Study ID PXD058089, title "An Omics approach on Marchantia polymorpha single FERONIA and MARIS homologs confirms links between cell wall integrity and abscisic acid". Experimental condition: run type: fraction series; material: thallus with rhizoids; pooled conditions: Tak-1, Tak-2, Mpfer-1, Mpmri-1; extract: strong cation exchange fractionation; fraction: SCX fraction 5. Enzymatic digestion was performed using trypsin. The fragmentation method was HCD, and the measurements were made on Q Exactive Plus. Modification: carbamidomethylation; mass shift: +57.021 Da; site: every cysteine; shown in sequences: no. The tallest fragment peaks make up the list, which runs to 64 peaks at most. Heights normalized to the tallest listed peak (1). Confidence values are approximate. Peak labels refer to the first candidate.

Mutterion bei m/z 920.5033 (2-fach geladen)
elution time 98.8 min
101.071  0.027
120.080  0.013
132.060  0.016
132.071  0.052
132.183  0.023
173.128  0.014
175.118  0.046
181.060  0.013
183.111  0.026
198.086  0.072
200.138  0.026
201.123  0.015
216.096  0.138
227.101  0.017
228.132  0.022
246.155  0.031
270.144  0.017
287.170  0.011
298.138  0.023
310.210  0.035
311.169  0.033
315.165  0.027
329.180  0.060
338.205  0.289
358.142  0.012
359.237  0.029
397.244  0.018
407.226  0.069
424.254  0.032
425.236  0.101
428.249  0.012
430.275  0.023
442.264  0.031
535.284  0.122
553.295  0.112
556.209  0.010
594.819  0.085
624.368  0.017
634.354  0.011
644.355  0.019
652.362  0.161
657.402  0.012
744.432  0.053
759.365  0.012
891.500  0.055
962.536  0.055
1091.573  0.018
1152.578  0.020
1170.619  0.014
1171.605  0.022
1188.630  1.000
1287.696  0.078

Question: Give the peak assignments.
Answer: 175.118 -> y1 +R, 246.155 -> y2 +A, 359.237 -> y3 +L, 430.275 -> y4 +A, 657.402 -> y6 +NL, 744.432 -> y7 +S, 891.500 -> y8 +F, 962.536 -> y9 +A, 1091.573 -> y10 +E, 1188.630 -> y11 +P, 594.819 -> y11²⁺, 1287.696 -> y12 +V, 644.355 -> y12²⁺, 338.205 -> b3 +[Gln->pyro-Glu]-QIL, 425.236 -> b4 +S, 553.295 -> b5 +Q, 652.362 -> b6 +V, 1170.619 -> y11-H2O, 1171.605 -> y11-NH3, 407.226 -> b4-H2O, 535.284 -> b5-H2O, 634.354 -> b6-H2O, 310.210 -> a3, 397.244 -> a4, 624.368 -> a6, 173.128 -> LS-CO internal, 183.111 -> LS-H2O internal, 198.086 -> SQ-H2O internal, 200.138 -> QV-CO internal, 201.123 -> LS internal, 216.096 -> SQ internal, 227.101 -> PE internal, 228.132 -> QV internal, 298.138 -> PEA internal, 311.169 -> LSQ-H2O internal, 315.165 -> SQV internal, 329.180 -> LSQ internal, 428.249 -> LSQV internal, 442.264 -> ILSQ internal, 101.071 -> immonium Q, 120.080 -> immonium F

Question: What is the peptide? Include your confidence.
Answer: [Gln->pyro-Glu]-QILSQVPEAFSNLALAR (very high, 99%)

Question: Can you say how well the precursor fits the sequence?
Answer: Against the calculated m/z of 920.5018, the error is +1.6 ppm.